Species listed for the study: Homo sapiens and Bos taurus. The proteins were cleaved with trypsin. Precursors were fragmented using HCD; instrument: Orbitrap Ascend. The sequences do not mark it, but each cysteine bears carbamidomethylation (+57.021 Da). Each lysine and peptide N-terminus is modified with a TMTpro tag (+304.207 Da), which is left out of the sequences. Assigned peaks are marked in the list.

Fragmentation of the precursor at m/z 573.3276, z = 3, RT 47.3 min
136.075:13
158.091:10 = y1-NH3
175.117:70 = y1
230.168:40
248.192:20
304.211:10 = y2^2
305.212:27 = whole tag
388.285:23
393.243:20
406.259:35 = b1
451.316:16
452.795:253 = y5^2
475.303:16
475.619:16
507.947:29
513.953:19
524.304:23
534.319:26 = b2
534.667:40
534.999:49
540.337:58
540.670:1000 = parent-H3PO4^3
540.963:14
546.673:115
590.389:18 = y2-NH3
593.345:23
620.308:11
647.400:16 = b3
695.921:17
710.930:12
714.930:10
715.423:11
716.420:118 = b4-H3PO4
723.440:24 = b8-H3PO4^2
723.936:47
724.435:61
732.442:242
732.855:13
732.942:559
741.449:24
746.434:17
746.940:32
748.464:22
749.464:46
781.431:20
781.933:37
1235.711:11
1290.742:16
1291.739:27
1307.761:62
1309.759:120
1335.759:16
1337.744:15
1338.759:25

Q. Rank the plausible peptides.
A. TQLS[Phospho]PSIKR
Probability: 0.99
Alternative assignments: -

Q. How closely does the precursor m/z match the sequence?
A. Since the calculated m/z is 573.3334, the error works out to -10.2 ppm.